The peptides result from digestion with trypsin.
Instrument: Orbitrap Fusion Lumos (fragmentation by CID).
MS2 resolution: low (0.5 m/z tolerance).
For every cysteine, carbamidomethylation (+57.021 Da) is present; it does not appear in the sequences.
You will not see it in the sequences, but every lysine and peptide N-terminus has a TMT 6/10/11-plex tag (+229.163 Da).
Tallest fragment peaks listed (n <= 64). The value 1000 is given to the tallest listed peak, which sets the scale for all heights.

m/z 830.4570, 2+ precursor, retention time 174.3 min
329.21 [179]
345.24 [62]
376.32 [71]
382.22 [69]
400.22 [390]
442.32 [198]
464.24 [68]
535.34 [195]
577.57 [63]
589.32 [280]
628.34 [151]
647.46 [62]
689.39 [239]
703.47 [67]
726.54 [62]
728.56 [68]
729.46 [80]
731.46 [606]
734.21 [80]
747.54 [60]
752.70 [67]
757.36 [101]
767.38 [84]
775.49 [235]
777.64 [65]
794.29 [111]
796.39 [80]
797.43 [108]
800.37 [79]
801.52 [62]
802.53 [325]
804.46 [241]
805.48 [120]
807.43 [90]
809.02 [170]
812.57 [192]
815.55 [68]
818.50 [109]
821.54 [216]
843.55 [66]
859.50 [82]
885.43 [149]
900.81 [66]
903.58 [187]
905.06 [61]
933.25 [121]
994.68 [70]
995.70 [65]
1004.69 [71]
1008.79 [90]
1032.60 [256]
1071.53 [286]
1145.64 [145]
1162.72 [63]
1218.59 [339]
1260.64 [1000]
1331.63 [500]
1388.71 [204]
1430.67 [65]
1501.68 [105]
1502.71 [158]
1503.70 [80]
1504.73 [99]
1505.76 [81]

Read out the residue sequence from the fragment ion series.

The uncharged mass of the precursor at m/z 830.4570 (2+) is 1658.899 Da.

Take water plus a proton (19.018) as the start and read the y series from the C-terminus:
y ion 400.22: +381.20 = a stretch of undetermined residues
y ion 628.34: +228.12 = a gap that fits D + L/I, or E + V, or M + P, or N + N (order open)
y ion 757.36: +129.02 = E
y ion 885.43: +128.07 = Q
y ion 1071.53: +186.10 = W
y ion 1218.59: +147.06 = F
y ion 1331.63: +113.04 = L/I
Subtracting the last y ion from MH+: 328.28 = V with the terminal +229.16

b ladder, starting at 1.007 for a proton, read from the N-terminus:
b1 329.21: +328.20 = V with the terminal +229.16
b2 442.32: +113.11 = L/I
b3 589.32: +147.00 = F
b4 775.49: +186.17 = W
b5 903.58: +128.09 = Q
b6 1032.60: +129.02 = E
b7 1145.64: +113.04 = L/I
b8 1260.64: +115.00 = D
b9 1388.71: +128.07 = Q
From the last b ion to the whole peptide (MH+ - H2O): 253.19 = a gap that fits P + R (order open)

Partial sequence: VLFWQELDQ<253.19>. Leu and Ile weigh the same, so both are written L.

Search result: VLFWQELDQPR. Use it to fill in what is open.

253.19: PR, 253.154 by calculation
Peptide mass: 1658.898 Da (calculated).

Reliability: 0.99
Annotation:
b1	329.21
y3-H2O	382.22
y3	400.22
b2	442.32
b3	589.32
y5	628.34
a4	747.54
y6	757.36
b4	775.49
prec-H2O++	821.54
y7	885.43
b5	903.58
b6	1032.60
y8	1071.53
b7	1145.64
y9	1218.59
b8	1260.64
y10	1331.63
b9	1388.71